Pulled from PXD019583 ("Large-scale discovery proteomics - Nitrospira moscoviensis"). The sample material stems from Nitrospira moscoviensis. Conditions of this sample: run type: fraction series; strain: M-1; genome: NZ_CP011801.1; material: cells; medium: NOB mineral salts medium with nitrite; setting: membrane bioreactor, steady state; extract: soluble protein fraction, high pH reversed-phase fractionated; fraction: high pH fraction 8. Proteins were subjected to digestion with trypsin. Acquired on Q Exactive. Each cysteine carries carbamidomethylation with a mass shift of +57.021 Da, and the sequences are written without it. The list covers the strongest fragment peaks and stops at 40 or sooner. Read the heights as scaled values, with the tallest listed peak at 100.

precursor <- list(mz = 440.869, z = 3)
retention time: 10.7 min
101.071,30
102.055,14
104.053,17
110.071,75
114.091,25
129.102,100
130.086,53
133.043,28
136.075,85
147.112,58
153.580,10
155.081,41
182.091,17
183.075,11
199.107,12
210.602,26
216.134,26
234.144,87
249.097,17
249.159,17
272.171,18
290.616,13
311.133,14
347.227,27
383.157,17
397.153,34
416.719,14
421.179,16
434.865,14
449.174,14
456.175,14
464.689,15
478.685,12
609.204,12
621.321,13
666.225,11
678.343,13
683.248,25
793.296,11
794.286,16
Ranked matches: {"QAEHCGQYLSK": 0.90}
PTMs: only the fixed ones
Calculated mass: 1319.5928 Da
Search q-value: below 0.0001
From protein: Single-stranded DNA-binding protein (ssb, A0A0K2G806)
Protein positions: 60-70
Protein's organism: Nitrospira moscoviensis
Neutral mass: 1319.585 Da
Order not shown by the fragments: Q1-G6, Q7-Y8
Annotation: y1-H2O 129.102, y2 234.144, Imm-Y 136.075, Imm-H 110.071, y1 147.112, y1-NH3 130.086, b7-H2O++ 397.153, a1 101.071, Imm-C(cam) 133.043, y3 347.227, y2-H2O 216.134, b6 683.248, b2-H2O 182.091, b7-NH3 794.286, b4-NH3 449.174, prec-H2O+++ 434.865, Imm-E 102.055, b3-H2O 311.133, y5-NH3 621.321, y6-NH3 678.343, b5-NH3 609.204, b8-H2O++ 478.685, b6-NH3 666.225, b2-NH3 183.075, b7-H2O 793.296